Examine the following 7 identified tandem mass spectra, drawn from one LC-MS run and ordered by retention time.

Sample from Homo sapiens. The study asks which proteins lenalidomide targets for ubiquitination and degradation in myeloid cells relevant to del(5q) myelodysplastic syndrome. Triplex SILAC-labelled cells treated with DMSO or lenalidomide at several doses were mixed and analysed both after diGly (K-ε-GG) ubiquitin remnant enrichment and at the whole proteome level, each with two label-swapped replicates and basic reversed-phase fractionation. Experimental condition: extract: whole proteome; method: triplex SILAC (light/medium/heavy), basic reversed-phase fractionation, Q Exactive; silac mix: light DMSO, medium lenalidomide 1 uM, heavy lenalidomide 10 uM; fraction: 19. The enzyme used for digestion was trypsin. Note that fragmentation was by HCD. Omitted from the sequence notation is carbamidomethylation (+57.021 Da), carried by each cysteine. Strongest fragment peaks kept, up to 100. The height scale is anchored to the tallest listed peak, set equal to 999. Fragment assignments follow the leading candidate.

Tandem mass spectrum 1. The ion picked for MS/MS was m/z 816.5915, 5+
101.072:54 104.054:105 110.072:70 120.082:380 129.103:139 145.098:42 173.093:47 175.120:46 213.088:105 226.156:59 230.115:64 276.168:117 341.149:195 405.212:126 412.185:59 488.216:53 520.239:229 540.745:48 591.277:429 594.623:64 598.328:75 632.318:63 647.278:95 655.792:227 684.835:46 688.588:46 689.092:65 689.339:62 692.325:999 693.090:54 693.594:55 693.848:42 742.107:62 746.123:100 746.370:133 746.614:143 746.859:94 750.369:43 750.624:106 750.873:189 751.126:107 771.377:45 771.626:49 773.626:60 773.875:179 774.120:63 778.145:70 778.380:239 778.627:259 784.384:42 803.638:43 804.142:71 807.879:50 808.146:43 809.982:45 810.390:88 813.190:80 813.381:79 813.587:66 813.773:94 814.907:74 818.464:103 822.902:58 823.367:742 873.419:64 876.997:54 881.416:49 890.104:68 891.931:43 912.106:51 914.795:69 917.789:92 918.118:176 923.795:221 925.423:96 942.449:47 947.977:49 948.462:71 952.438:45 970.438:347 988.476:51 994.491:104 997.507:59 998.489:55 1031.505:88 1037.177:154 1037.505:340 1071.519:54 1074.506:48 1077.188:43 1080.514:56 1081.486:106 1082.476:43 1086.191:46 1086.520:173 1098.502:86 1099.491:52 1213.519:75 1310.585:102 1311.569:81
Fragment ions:
175.120 → y1 +R
276.168 → y2 +T
405.212 → y3 +E
520.239 → y4 +D
591.277 → y5 +A
692.325 → y6 +T
823.367 → y7 +M
412.185 → y7 2+
970.438 → y8 +F
1098.502 → y9 +Q
1213.519 → y10 +D
1310.585 → y11 +P
655.792 → y11 2+
226.156 → b2 +KP
598.328 → b6
784.384 → b8 +GE
942.449 → b10 +AS
822.902 → b16 2+
594.623 → b17 3+ +H
947.977 → b18 2+ +L
632.318 → b18 3+
997.507 → b19 2+ +V
890.104 → b25 3+
923.795 → b26 3+ +T
994.491 → b28 3+ +PD
1037.177 → b29 3+ +Q
1086.191 → b30 3+ +F
952.438 → y8-H2O
540.745 → y9-H2O 2+
647.278 → y11-NH3 2+
925.423 → b10-NH3
813.190 → precursor-NH3 5+
145.098 → internal TA-CO
173.093 → internal TA
213.088 → internal PD
341.149 → internal PDQ
488.216 → internal QEMV
101.072 → imm Q
104.054 → imm M
110.072 → imm H
120.082 → imm F
1037.505 → b29 3+ M+1
Peptide call: KPSGLN[Deamidated]GEASKSQEMVHLVNKESSETPDQFMTADETR, 0.99
Modifications: deamidation on N6; Explained intensity: 57%; Bonds covered: 20 of 36; Protein: CD44 antigen (CD44, P16070)

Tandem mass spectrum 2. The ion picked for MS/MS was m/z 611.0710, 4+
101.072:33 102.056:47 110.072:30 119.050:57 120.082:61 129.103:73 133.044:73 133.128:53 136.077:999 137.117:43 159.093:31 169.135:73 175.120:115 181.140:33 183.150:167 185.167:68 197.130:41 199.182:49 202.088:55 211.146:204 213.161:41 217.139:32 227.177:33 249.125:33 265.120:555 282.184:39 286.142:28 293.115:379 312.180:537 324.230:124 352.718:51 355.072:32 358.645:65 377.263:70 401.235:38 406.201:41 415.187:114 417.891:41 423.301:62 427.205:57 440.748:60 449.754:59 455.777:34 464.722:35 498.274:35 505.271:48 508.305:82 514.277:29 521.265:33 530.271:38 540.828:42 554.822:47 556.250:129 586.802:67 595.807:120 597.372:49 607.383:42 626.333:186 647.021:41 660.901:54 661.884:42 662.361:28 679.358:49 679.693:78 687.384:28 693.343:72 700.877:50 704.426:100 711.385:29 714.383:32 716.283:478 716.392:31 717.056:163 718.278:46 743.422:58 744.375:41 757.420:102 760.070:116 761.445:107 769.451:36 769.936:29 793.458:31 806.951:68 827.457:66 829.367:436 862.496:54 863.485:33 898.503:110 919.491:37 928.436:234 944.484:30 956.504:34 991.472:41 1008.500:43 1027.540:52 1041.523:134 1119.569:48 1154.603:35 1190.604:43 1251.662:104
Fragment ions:
175.120 → y1 +R
312.180 → y2 +H
427.205 → y3 +D
556.250 → y4 +E
716.283 → y5 +C
358.645 → y5 2+
829.367 → y6 +L
415.187 → y6 2+
928.436 → y7 +V
464.722 → y7 2+
1041.523 → y8 +L
521.265 → y8 2+
1154.603 → y9 +L
1251.662 → y10 +P
626.333 → y10 2+
417.891 → y10 3+
679.358 → y17 3+
717.056 → y18 3+ +L
760.070 → y19 3+ +E
293.115 → b2 +YE
406.201 → b3 +L
693.343 → b5 +MR
991.472 → b8 +PSN
1119.569 → b9 +K
1190.604 → b10 +A
595.807 → b10 2+
700.877 → b12 2+ +PL
757.420 → b13 2+ +L
806.951 → b14 2+ +V
586.802 → b10-H2O 2+
265.120 → a2
183.150 → internal PL-CO
185.167 → internal LV-CO
199.182 → internal LL-CO
211.146 → internal PL
213.161 → internal LV
227.177 → internal LL
282.184 → internal APL
324.230 → internal PLL
401.235 → internal LMR
423.301 → internal PLLV
498.274 → internal PSNKA
102.056 → imm E
110.072 → imm H
133.044 → imm C(cam)
136.077 → imm Y
679.693 → y17 3+ M+1
Peptide call: YELMRPSNKAPLLVLCEDHR, 0.99
Modifications: only the fixed ones; Explained intensity: 73%; Bonds covered: 16 of 19; Protein: Histone-lysine N-methyltransferase EHMT1 (EHMT1, Q9H9B1)

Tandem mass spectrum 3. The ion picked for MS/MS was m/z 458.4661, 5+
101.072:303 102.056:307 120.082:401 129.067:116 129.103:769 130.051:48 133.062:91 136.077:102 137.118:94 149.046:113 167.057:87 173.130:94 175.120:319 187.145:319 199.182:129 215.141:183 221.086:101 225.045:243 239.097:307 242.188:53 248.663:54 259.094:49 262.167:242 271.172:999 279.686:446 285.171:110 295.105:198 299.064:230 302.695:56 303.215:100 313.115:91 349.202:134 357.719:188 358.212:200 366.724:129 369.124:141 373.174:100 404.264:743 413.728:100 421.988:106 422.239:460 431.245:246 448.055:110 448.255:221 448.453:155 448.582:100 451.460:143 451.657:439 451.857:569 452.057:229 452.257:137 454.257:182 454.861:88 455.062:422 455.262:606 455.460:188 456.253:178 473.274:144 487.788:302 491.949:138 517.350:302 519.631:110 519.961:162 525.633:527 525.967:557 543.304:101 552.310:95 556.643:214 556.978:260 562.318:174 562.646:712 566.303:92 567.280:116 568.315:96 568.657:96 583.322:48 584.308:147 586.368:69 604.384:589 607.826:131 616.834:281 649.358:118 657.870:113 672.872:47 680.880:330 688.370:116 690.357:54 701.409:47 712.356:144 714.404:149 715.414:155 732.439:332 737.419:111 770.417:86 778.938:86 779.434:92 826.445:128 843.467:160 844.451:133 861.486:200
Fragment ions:
175.120 → y1 +R
303.215 → y2 +K
404.264 → y3 +T
517.350 → y4 +L
604.384 → y5 +S
302.695 → y5 2+
732.439 → y6 +Q
366.724 → y6 2+
861.486 → y7 +E
431.245 → y7 2+
487.788 → y8 2+ +I
552.310 → y9 2+ +E
616.834 → y10 2+ +E
680.880 → y11 2+ +K
454.257 → y11 3+
737.419 → y12 2+ +L
491.949 → y12 3+
525.633 → y13 3+ +T
568.315 → y14 3+ +Q
129.103 → b2 2+ +KK
473.274 → b4 +SE
657.870 → b11 2+
714.404 → b12 2+ +I
778.938 → b13 2+ +E
519.631 → b13 3+
562.318 → b14 3+ +Q
586.368 → y5-H2O
715.414 → y6-NH3
357.719 → y6-H2O 2+
358.212 → y6-NH3 2+
843.467 → y7-H2O
844.451 → y7-NH3
422.239 → y7-H2O 2+
543.304 → y9-H2O 2+
607.826 → y10-H2O 2+
779.434 → y13-NH3 2+
455.262 → b4-H2O
456.253 → b4-NH3
285.171 → b5-NH3 2+
349.202 → b6-NH3 2+
649.358 → b11-NH3 2+
770.417 → b13-NH3 2+
454.861 → precursor-H2O 5+
455.062 → precursor-NH3 5+
187.145 → internal TL-CO
215.141 → internal TL
242.188 → internal LK
259.094 → internal EE
101.072 → imm Q
102.056 → imm E
519.961 → b13 3+ M+1
525.967 → y13 3+ M+1
Peptide call: KKSEIQTLKEEIEQSLTKR, 0.99
Modifications: none; Explained intensity: 57%; Bonds covered: 16 of 18; Protein: E3 ubiquitin/ISG15 ligase TRIM25 (TRIM25, Q14258)

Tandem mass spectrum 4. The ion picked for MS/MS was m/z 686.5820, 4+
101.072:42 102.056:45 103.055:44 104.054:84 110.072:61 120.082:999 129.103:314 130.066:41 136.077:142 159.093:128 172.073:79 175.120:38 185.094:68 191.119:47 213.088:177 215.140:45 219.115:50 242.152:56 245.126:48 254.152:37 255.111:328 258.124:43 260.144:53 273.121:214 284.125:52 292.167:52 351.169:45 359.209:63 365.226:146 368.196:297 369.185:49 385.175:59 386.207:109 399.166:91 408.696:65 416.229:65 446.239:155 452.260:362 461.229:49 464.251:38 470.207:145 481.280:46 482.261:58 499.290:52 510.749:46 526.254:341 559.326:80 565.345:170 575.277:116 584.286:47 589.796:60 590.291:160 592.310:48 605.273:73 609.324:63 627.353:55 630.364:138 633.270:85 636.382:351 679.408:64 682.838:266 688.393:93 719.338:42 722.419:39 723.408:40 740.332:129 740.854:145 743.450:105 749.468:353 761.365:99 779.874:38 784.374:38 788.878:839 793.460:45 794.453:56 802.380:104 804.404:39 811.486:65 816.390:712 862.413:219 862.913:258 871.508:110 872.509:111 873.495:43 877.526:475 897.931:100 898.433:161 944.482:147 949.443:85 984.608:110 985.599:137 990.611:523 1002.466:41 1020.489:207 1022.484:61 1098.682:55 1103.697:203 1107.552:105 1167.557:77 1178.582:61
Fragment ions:
175.120 → y1 +R
416.229 → y4 +PGS
590.291 → y6 +SS
719.338 → y7 +E
816.390 → y8 +P
408.696 → y8 2+
944.482 → y9 +K
1107.552 → y10 +Y
1178.582 → y11 +A
589.796 → y11 2+
682.838 → y12 2+ +W
788.878 → y14 2+ +PD
526.254 → y14 3+
862.413 → y15 2+ +F
575.277 → y15 3+
897.931 → y16 2+ +A
260.144 → b2 +MK
802.380 → b8
949.443 → b9 +F
1020.489 → b10 +A
510.749 → b10 2+
1167.557 → b11 +F
584.286 → b11 2+
245.126 → y2-NH3
351.169 → y7-H2O 2+
779.874 → y14-H2O 2+
784.374 → b8-H2O
185.094 → internal SP
191.119 → internal FA-CO
213.088 → internal PD
219.115 → internal FA
258.124 → internal WA
284.125 → internal PAD
292.167 → internal YK
385.175 → internal TPAD
399.166 → internal PDW
470.207 → internal PDWA
633.270 → internal PDWAY
761.365 → internal PDWAYK
102.056 → imm E
104.054 → imm M
120.082 → imm F
136.077 → imm Y
159.093 → imm W
862.913 → y15 2+ M+1
898.433 → y16 2+ M+1
Peptide call: MKTPADTGFAFPDWAYKPESSPGSR, 0.99
Modifications: none; Explained intensity: 51%; Bonds covered: 14 of 24; Protein: ETS domain-containing transcription factor ERF (ERF, P50548)

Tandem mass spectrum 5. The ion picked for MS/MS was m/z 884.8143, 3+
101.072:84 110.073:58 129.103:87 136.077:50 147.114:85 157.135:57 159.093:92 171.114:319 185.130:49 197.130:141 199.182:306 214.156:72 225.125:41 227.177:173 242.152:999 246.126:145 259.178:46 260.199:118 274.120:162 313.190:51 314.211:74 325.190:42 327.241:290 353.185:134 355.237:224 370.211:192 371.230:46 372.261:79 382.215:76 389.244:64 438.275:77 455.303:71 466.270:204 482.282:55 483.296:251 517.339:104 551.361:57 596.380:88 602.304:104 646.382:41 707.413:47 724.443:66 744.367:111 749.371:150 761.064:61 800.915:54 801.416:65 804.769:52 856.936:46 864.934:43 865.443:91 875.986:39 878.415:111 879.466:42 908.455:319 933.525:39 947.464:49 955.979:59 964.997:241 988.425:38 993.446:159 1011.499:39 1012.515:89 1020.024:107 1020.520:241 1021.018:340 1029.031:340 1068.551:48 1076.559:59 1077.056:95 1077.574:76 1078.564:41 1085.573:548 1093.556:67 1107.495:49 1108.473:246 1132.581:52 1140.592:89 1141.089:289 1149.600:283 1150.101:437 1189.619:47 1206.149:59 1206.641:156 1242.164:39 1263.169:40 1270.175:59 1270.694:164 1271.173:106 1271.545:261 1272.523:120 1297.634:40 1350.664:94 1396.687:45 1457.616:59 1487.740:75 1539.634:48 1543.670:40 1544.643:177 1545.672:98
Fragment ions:
147.114 → y1 +K
260.199 → y2 +L
389.244 → y3 +E
517.339 → y4 +K
646.382 → y5 +E
933.525 → y8 +SSL
1093.556 → y9 +C
1350.664 → y11 +EQ
1487.740 → y12 +H
744.367 → y12 2+
800.915 → y13 2+ +L
864.934 → y14 2+ +Q
908.455 → y15 2+ +S
964.997 → y16 2+ +L
1029.031 → y17 2+ +Q
1085.573 → y18 2+ +L
1149.600 → y19 2+ +Q
1206.149 → y20 2+ +L
1270.175 → y22 2+ +GA
171.114 → b2 +IG
242.152 → b3 +A
355.237 → b4 +L
483.296 → b5 +Q
596.380 → b6 +L
724.443 → b7 +Q
1068.551 → b19 2+
129.103 → y1-H2O
371.230 → y3-H2O
602.304 → y10-H2O 2+
1020.024 → y17-H2O 2+
1020.520 → y17-NH3 2+
1076.559 → y18-H2O 2+
1077.056 → y18-NH3 2+
1140.592 → y19-H2O 2+
1141.089 → y19-NH3 2+
466.270 → b5-NH3
707.413 → b7-NH3
214.156 → a3
327.241 → a4
455.303 → a5
157.135 → internal AL-CO
185.130 → internal AL
313.190 → internal ALQ
370.211 → internal QLQ
101.072 → imm Q
110.073 → imm H
801.416 → y13 2+ M+1
1021.018 → y17-NH3 2+ M+1
1150.101 → y19 2+ M+1
1206.641 → y20 2+ M+1
Peptide call: IGALQLQLSQLHEQCSSLEKELK, 0.99
Modifications: only the fixed ones; Explained intensity: 64%; Bonds covered: 19 of 22; Protein: RUN and FYVE domain-containing protein 1 (RUFY1, Q96T51)

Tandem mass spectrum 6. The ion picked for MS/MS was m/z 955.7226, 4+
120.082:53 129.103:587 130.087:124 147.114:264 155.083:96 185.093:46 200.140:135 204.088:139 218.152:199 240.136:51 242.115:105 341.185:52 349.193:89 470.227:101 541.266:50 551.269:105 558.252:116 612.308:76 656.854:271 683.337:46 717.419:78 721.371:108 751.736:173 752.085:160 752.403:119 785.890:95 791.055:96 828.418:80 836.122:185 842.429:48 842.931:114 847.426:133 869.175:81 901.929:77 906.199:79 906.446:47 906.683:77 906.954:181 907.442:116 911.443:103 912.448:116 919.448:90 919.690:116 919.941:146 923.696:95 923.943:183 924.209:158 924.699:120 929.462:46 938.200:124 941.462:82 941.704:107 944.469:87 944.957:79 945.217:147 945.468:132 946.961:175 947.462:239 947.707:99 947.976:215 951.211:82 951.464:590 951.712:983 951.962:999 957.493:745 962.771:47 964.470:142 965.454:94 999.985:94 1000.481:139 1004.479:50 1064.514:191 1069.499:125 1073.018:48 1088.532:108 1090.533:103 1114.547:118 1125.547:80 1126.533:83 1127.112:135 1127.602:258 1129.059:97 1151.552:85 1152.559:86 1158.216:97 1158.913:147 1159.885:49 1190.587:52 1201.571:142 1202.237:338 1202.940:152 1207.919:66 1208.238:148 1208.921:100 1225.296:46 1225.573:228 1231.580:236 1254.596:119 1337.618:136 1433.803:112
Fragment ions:
147.114 → y1 +K
218.152 → y2 +A
349.193 → y3 +M
551.269 → y5 +AM
1064.514 → y9
1151.552 → y10 +S
1337.618 → y12 +GE
911.443 → y16 2+
946.961 → y17 2+ +A
1004.479 → y18 2+ +D
1125.547 → y20 2+ +LE
1254.596 → y22 2+ +EE
1126.533 → y29 3+
923.696 → y32 4+ +ANE
200.140 → b2 +KA
558.252 → b5 +NED
656.854 → b11 2+
721.371 → b12 2+ +E
785.890 → b13 2+ +E
842.429 → b14 2+ +L
906.954 → b15 2+ +E
964.470 → b16 2+ +D
999.985 → b17 2+ +A
828.418 → b21 3+
847.426 → b22 3+ +G
919.448 → b24 3+ +ES
1090.533 → b28 3+
1201.571 → b31 3+ +AMM
129.103 → y1-H2O
130.087 → y1-NH3
951.211 → precursor-H2O 4+
951.464 → precursor-NH3 4+
923.943 → y32 4+ M+1
947.462 → y17 2+ M+1
951.712 → precursor-NH3 4+ M+1
951.962 → precursor-NH3 4+ M+2
1000.481 → b17 2+ M+1
1152.559 → y10 M+1
Peptide call: KANEDELKRLDEELEDAEKNLGESEIRDAMMAK, 0.99
Modifications: none; Explained intensity: 50%; Bonds covered: 19 of 32; Protein: 26S proteasome non-ATPase regulatory subunit 6 (PSMD6, Q15008)

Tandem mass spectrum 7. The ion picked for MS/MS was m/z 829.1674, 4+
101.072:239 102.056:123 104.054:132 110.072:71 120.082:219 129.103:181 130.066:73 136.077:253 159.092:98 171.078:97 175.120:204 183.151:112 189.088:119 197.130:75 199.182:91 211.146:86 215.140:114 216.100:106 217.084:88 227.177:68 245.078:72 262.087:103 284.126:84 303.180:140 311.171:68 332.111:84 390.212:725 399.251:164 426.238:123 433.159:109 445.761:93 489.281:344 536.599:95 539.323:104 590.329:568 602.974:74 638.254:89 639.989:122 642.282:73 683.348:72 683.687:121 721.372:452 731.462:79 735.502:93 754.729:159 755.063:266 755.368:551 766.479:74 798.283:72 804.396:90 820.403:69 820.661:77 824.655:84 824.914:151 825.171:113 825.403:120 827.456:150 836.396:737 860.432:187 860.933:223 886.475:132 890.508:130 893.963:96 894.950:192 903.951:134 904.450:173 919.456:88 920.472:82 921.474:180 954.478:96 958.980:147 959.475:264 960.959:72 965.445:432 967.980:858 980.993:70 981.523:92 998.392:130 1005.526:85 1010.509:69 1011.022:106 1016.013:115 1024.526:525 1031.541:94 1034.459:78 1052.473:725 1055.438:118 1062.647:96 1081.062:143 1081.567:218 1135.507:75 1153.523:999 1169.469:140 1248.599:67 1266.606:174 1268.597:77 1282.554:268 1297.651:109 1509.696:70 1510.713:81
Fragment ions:
175.120 → y1 +R
303.180 → y2 +Q
390.212 → y3 +S
489.281 → y4 +V
590.329 → y5 +T
721.372 → y6 +M
836.396 → y7 +D
965.445 → y8 +E
1052.473 → y9 +S
1153.523 → y10 +T
1266.606 → y11 +L
245.078 → b2 +DE
638.254 → b5 +QHQ
798.283 → b6 +C
1055.438 → b9 +SLG
1169.469 → b10 +N
1282.554 → b11 +L
755.368 → b13 2+ +KV
860.432 → b15 2+ +PL
903.951 → b16 2+ +S
602.974 → b16 3+
967.980 → b17 2+ +Q
1024.526 → b18 2+ +L
683.348 → b18 3+
1081.062 → b19 2+ +L
754.729 → b20 3+ +T
1034.459 → y9-H2O
1135.507 → y10-H2O
1248.599 → y11-H2O
893.963 → y16-H2O 2+
894.950 → b16-H2O 2+
958.980 → b17-H2O 2+
959.475 → b17-NH3 2+
1016.013 → b18-NH3 2+
217.084 → a2
824.655 → precursor-H2O 4+
824.914 → precursor-NH3 4+
171.078 → internal TS-H2O
183.151 → internal PL-CO
189.088 → internal TS
197.130 → internal VP
199.182 → internal LL-CO
211.146 → internal PL
215.140 → internal LT
216.100 → internal SQ
227.177 → internal LL
332.111 → internal SED
426.238 → internal PLSQ
433.159 → internal TSED
539.323 → internal PLSQL
101.072 → imm Q
102.056 → imm E
104.054 → imm M
110.072 → imm H
683.687 → b18 3+ M+1
755.063 → b20 3+ M+1
825.171 → precursor-NH3 4+ M+1
860.933 → b15 2+ M+1
904.450 → b16 2+ M+1
1081.567 → b19 2+ M+1
Peptide call: DEQHQCSLGNLKVPLSQLLTSEDMTVSQR, 0.99
Modifications: only the fixed ones; Explained intensity: 76%; Bonds covered: 21 of 28; Protein: Extended synaptotagmin-2 (ESYT2, A0FGR8)